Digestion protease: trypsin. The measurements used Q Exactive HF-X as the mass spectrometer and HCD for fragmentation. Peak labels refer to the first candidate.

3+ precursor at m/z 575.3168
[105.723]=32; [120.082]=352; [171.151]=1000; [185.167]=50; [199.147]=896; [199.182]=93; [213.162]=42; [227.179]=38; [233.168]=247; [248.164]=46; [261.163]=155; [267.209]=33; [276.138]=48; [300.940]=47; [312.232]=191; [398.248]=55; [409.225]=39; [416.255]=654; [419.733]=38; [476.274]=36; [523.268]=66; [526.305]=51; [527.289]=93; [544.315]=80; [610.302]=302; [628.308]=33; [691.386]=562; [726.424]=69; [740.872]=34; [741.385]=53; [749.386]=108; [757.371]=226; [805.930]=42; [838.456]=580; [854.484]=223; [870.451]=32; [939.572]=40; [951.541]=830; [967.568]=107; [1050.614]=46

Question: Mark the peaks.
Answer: 120.082 Imm-F; 199.182 a2; 227.179 b2; 409.225 y3; 523.268 y4; 610.302 y5; 726.424 b6; 740.872 y12-NH3^2; 749.386 y12^2; 757.371 y6; 805.930 y13^2; 854.484 b7; 870.451 y7; 939.572 a8; 967.568 b8

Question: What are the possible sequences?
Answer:
#1 LLLRDDQLFSNFSR	0.99

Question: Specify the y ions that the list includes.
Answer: y3, y4, y5, y6, y7, y12 and y13.

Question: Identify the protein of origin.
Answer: Protein DltD (dltD, A0AB35FYD7, Leuconostoc gelidum), residues 213 to 226 (shared; other genes: 1).

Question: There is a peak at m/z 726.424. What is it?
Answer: The m/z 726.424 peak is b6, meaning the first 6 residues (LLLRDD), charge 1+.

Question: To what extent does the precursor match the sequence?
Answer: The computed m/z is 575.3090; the error is therefore +13.5 ppm.